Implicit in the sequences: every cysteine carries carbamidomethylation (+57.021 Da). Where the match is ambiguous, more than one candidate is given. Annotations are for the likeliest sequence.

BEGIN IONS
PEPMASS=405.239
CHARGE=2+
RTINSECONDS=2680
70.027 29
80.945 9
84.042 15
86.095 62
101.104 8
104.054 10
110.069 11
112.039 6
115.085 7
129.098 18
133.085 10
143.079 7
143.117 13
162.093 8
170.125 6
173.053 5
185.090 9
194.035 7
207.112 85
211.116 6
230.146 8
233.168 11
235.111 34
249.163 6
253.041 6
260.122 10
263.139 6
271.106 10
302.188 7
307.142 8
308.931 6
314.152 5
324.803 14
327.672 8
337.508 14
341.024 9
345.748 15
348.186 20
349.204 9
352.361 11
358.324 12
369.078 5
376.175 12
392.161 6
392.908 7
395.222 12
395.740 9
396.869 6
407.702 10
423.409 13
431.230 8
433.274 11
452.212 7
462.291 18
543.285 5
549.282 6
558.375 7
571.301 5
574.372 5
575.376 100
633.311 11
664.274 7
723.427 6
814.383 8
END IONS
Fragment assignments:
ion	m/z
y3	349.20
y4	462.29
y5	575.38
b2	235.11
b3	348.19
y2-H2O	230.15
a2	207.11
imm. L/I	86.10
Sequence: SFILTTK [65%]
Observed mass: 808.463 Da

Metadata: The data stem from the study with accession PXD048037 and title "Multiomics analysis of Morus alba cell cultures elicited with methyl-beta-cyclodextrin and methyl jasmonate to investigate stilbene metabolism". The biological material was derived from Morus alba. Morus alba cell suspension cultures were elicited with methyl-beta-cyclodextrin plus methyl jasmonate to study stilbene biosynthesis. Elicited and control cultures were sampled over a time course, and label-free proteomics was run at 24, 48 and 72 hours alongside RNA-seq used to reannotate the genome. Sample details: material: suspension culture cells; extract: total protein, phenol extraction, tryptic digest. Digestion protease: trypsin. The mass spectrometer used was 6550 iFunnel Q-TOF LC/MS, with CID as the fragmentation method.